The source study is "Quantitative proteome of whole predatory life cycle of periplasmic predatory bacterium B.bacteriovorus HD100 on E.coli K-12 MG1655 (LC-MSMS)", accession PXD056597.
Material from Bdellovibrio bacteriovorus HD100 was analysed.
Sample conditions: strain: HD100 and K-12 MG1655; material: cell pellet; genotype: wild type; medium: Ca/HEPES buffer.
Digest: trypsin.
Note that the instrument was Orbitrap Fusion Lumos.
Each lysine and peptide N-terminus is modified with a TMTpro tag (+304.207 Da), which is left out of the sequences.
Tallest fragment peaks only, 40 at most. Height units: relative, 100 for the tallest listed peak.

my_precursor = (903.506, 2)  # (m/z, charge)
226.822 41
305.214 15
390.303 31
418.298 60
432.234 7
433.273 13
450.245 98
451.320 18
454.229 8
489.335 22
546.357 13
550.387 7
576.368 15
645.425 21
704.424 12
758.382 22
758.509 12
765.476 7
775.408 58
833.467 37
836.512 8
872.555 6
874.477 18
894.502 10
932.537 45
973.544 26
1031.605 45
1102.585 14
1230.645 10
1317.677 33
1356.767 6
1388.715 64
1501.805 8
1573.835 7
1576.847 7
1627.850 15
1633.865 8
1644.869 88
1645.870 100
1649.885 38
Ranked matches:
* IASQEVVPLDQFR	very strong, 99%
Theoretical neutral mass: 1805.0008 Da; Bonds covered: 8 of 12; Protein's organism: Bdellovibrio bacteriovorus; Measured neutral mass: 1804.997 Da; Order taken from the database: P8-D10, Q11-R13
Peak annotations: 305.21 [intact tag], 390.30 [a1], 418.30 [b1], 432.23 [y3-18], 450.25 [y3], 454.23 [internal PLDQ], 489.34 [b2], 576.37 [b3], 704.42 [b4], 758.38 [y6-17], 775.41 [y6], 833.47 [b5], 874.48 [y7], 894.50 [precursor-18(2+)], 932.54 [b6], 973.54 [y8], 1031.61 [b7], 1102.59 [y9], 1230.65 [y10], 1317.68 [y11], 1356.77 [b10], 1388.72 [y12]